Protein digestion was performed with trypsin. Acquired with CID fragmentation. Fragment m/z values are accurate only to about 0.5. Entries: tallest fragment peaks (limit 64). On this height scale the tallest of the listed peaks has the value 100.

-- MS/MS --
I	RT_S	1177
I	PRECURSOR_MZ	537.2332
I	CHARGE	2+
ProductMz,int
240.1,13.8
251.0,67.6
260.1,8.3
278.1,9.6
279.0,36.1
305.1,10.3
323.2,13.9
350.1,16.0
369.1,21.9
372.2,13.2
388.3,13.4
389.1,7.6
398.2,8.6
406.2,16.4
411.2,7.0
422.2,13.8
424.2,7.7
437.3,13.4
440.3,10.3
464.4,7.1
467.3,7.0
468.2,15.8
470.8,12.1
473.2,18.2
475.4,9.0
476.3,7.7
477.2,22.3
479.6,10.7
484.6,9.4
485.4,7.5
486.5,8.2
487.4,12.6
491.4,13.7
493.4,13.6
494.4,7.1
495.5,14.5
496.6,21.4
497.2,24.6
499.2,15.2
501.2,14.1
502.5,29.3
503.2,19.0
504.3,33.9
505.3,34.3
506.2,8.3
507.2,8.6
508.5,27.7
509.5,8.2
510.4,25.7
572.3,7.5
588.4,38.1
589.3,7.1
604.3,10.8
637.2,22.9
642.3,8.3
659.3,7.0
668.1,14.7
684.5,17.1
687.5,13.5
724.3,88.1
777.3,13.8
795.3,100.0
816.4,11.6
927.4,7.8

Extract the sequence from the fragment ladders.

The precursor, m/z 537.2332 with charge state 2+, has neutral mass 1072.452 Da.

y ions in order from the C-terminus, measured from water plus a proton (19.018):
y? 305.1: +286.1 = an open gap
y? 406.2: +101.1 = T
y? 477.2: +71.0 = A
y? 637.2: +160.0 = C(+57.02)
y? 724.3: +87.1 = S
y? 795.3: +71.0 = A
From the end of the y ladder to the whole peptide (MH+): 278.2 = possibly D + Y, or F + M, or M + M(+15.99) (order not shown)

b ions, from the N-terminus, starting at a proton (1.007):
b2 279.0: +278.0 = possibly D + Y, or F + M, or M + M(+15.99) (order not shown)
b3 350.1: +71.1 = A
b? 668.1: +318.0 = an open gap
b? 927.4: +259.3 = possibly C(+57.02) + V, or K/Q + M (order not shown)
From the final b ion to the full peptide (MH+, water subtracted): 128.0 = K/Q

Joining the ladders at b 927.4 and y 305.1: 158.0 = possibly A + S, or G + T (order not shown)

Combined: [278.0]ASC(cam)AT[158.0](K/Q). These steps give only the mass of each gap.

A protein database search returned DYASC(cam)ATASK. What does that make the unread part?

The gap of 278.0 is DY, calculated 278.090.
The gap of 158.0 is AS, calculated 158.069.
Calculated mass 1072.450 Da; observed 1072.452 Da.

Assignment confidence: very strong, 99%
What each peak is: y3 at 305.1 | y4 at 406.2 | y5 at 477.2 | y6 at 637.2 | y7 at 724.3 | y8 at 795.3 | y8++ at 398.2 | b2 at 279.0 | b3 at 350.1 | b6 at 668.1 | b9 at 927.4 | y8-H2O at 777.3 | a2 at 251.0